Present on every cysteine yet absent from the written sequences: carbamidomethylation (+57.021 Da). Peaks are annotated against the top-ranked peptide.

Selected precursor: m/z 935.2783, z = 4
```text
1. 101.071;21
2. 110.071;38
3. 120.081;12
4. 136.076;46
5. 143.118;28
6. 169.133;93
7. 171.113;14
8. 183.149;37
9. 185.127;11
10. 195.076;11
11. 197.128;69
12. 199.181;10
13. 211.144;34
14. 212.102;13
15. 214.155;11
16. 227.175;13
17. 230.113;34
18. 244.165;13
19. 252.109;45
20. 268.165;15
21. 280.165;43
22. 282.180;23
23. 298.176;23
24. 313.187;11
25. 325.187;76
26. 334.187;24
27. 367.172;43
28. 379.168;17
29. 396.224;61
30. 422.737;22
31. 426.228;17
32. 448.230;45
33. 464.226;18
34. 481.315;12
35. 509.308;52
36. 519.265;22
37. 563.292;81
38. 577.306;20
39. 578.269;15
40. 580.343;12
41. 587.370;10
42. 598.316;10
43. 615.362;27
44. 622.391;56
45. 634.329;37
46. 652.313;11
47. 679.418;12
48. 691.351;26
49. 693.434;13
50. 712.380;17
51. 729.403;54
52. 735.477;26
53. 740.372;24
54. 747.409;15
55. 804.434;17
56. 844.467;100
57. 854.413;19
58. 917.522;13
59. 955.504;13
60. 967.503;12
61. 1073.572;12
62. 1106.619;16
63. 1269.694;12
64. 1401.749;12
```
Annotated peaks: {"y2": 230.113, "y3": 367.172, "y5": 563.292, "y6": 634.329, "y7": 747.409, "y8": 844.467, "y8^2+": 422.737, "y10": 1073.572, "y12": 1269.694, "b2": 171.113, "b3": 268.165, "b7": 679.418, "y2-18": 212.102, "y4-18": 448.230, "y9-17": 955.504, "a2": 143.118, "int PVT-18": 280.165, "int PLA": 282.180, "int PVT": 298.176, "int QAL": 313.187, "int PVQ": 325.187, "int PVH": 334.187, "int PVQA": 396.224, "int PTHQ": 464.226, "int PVQAL": 509.308, "int PTHQI": 577.306, "int PLAPVH": 615.362, "int PVQALL": 622.391, "int PTHQIY": 740.372, "imm. Q": 101.071, "imm. H": 110.071, "imm. Y": 136.076}
Plausible peptides: {"AVPVQALLLNQELLLNPTHQIYPVTQPLAPVHNP": "90%"}
Elemental formula: C173H277N45O47; Mass error: +4.6 ppm; Intensity explained: 60%; Bonds covered: 11 of 33; Taxon: Homo sapiens; Observed mass: 3737.084 Da

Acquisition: The biological material was derived from Homo sapiens. The sample: material: breast tumour tissue (FFPE) spiked with super-SILAC mix. For these spectra the fragmentation method was HCD.